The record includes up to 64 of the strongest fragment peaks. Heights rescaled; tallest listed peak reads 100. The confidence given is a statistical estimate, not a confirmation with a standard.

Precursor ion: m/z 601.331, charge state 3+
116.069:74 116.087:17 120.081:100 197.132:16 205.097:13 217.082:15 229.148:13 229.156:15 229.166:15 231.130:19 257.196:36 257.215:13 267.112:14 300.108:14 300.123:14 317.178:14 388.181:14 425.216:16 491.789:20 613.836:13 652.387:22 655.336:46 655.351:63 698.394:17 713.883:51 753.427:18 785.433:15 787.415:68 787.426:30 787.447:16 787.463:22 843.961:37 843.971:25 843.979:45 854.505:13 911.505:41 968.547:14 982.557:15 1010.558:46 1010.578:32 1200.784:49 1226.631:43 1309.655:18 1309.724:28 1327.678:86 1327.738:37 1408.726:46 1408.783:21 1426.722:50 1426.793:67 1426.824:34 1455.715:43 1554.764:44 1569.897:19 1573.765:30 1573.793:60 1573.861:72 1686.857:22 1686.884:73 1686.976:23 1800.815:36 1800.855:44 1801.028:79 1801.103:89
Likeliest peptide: RNGKPVTTGVSETVFLP, 99%
PTMs: none
Theoretical neutral mass: 1800.9734 Da
Matched intensity: 40%
Bond coverage: 9 of 16
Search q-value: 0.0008
Source protein: HLA class II histocompatibility antigen, DR alpha chain (HLA-DRA, P01903)
Position in protein: 148-164
Neutral mass: 1800.971 Da
Order taken from the database: R1-V6, T8-G9, S11-E12
Fragment matches:
* 116.069 = y1
* 120.081 = Imm-F
* 229.156 = y2
* 613.836 = b12^2
* 652.387 = b6
* 655.351 = b13-H2O^2
* 713.883 = b14^2
* 753.427 = b7
* 787.415 = b15^2
* 843.961 = b16^2
* 911.505 = b9
* 1010.578 = b10
* 1226.631 = b12
* 1327.678 = b13
* 1426.793 = b14
* 1573.861 = b15
* 1686.884 = b16

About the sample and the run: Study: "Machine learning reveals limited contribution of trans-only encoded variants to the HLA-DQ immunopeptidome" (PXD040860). Organism of origin: Homo sapiens. Experimental condition: run type: fraction series; strain: IHW09052; material: HLA-homozygous B lymphoblastoid cells; medium: RPMI with 15% fetal bovine serum and sodium pyruvate; extract: HLA-DQ-bound peptides (SPVL3 antibody affinity eluate); fraction: RP-HPLC fraction 22. Data were acquired on peptides that had not been treated with a protease. Instrument | TripleTOF 5600.